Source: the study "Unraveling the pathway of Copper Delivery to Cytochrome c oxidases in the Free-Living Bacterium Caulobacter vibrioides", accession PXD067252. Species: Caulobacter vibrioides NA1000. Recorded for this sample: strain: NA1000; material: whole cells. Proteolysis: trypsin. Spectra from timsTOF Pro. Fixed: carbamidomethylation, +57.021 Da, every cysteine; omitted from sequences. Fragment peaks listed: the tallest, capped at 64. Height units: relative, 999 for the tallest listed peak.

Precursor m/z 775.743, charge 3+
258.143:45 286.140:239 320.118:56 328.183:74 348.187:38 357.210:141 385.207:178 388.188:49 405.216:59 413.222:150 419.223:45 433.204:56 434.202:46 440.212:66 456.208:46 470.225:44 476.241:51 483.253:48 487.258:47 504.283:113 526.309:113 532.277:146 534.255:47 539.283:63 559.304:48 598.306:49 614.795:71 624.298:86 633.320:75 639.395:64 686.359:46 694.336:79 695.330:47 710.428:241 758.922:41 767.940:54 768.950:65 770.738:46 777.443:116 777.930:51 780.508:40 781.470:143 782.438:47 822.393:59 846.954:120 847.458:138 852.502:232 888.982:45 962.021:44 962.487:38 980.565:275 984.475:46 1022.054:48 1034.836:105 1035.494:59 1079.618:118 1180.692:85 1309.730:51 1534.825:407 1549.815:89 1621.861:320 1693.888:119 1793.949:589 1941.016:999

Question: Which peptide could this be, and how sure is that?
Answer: GDLVFTASPQETVGAAAALLHTR, secure, 99%

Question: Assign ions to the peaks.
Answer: 413.222: y3, 526.309: y4, 639.395: y5, 710.428: y6, 781.470: y7, 852.502: y8, 980.565: y10, 1079.618: y11, 1180.692: y12, 1309.730: y13, 1534.825: y15, 1621.861: y16, 846.954: y17++, 1793.949: y18, 1941.016: y19, 286.140: b3, 385.207: b4, 532.277: b5, 633.320: b6, 758.922: y15-H2O++, 962.021: y19-H2O++, 962.487: y19-NH3++, 686.359: b7-H2O, 258.143: a3, 504.283: a5, 328.183: int DLV, 456.208: int PQET, 847.458: y17++ isotope

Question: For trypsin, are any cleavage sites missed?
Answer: No.